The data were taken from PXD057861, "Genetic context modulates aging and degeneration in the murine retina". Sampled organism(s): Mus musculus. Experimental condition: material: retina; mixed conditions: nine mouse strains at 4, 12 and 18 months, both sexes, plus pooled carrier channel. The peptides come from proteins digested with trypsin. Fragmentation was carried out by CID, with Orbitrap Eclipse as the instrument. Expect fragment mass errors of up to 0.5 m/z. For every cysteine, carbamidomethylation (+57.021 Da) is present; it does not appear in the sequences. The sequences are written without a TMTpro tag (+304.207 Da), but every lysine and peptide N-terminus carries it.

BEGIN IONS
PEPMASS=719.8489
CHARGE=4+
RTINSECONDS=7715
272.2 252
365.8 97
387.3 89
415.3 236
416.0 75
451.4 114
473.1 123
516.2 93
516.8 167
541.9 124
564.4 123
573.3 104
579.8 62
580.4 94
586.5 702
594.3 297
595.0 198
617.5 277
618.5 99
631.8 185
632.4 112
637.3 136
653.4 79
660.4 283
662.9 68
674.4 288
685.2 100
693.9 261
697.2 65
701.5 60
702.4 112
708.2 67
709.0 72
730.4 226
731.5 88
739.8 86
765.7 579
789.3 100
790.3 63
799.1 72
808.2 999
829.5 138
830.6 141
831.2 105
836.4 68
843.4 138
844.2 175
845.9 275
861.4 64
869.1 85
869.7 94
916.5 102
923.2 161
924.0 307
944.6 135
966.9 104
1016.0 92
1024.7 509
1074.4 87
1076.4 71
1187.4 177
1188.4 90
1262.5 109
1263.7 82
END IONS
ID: ALGALVDSCAPGLCPDWESWDPR
How sure: almost certain, 99%
Could also be: -
PTMs: only the fixed ones
Mass error: +2.5 ppm
Matched intensity: 55%
Bonds covered: 15 of 22
Residues whose order the peaks leave open: A1-A4, P11-G12, P15-W17, P22-R23
Fragment ions: 272.2 is y2+, 387.3 is y3+, 573.3 is y4+, 660.4 is y5+, 789.3 is y6+, 1187.4 is y9+, 594.3 is y9++, 674.4 is y10++, 808.2 is y13++, 843.4 is y14++, 923.2 is y15++, 966.9 is y16++, 1024.7 is y17++, 1074.4 is y18++, 617.5 is b4+, 730.4 is b5+, 829.5 is b6+, 944.6 is b7+, 1262.5 is b10+, 709.0 is b12++, 765.7 is b13++, 845.9 is b14++, 836.4 is b14-H2O++, 618.5 is b4+ isotope, 731.5 is b5+ isotope, 790.3 is y6+ isotope, 1188.4 is y9+ isotope, 1263.7 is b10+ isotope